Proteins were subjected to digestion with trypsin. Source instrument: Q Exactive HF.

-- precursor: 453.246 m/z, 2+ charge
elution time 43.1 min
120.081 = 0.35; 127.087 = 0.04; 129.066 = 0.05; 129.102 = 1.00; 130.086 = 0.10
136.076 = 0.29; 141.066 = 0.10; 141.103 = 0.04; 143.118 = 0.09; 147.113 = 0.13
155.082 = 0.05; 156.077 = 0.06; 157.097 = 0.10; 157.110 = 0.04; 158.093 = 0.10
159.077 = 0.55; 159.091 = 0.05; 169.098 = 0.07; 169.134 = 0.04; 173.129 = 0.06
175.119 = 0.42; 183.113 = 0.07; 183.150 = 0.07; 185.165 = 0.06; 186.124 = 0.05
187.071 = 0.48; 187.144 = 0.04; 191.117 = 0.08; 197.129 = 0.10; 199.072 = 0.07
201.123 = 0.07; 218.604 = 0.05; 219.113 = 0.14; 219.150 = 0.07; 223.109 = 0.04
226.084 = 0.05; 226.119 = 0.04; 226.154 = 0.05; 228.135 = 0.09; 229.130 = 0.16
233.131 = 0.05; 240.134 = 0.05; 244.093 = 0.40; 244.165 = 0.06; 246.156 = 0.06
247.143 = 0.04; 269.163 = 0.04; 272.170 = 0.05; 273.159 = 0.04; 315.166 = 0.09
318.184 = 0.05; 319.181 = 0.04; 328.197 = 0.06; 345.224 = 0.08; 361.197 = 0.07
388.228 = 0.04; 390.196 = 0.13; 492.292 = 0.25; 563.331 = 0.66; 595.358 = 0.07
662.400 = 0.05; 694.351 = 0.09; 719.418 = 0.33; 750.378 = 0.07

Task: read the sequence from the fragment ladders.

Charge 2+ and m/z 453.246 put the neutral mass of the precursor at 904.477 Da.

y series, read from the C-terminus, starting from water plus a proton (19.018):
y1 175.119: +156.101 = R
y2 246.156: +71.037 = A
y3 345.224: +99.068 = V
y4 492.292: +147.068 = F
y5 563.331: +71.039 = A
y6 662.400: +99.069 = V
y7 719.418: +57.018 = G
Step from the final y ion to the whole peptide (MH+): 186.07 = a mass that would fit W, or A + D, or E + G

b series (read from the N-terminus; start 1.007, a proton):
b? 187.071: +186.064 = a mass that would fit W, or A + D, or E + G
b? 244.093: +57.022 = G

Combined: <186.064>GVAFVAR. These steps give only the mass of each gap.

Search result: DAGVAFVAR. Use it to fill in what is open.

DA accounts for the 186.064 gap (calc. 186.064).
The whole peptide comes to 904.477 Da, against 904.477 measured.

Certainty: 0.99
Peak identities:
y1	175.119
y2	246.156
y3	345.224
y4	492.292
y5	563.331
y6	662.400
y7	719.418
b2	187.071
b3	244.093
y1-H2O	157.110
y1-NH3	158.093
y2-NH3	229.130
y3-NH3	328.197
b3-H2O	226.084
a2	159.077
int. AG	129.066
int. GV-CO	129.102
int. GV	157.097
int. AF-CO	191.117
int. AF	219.113
int. FV-CO	219.150
int. AGV	228.135
int. FV	247.143
int. VAF	318.184
Imm-F	120.081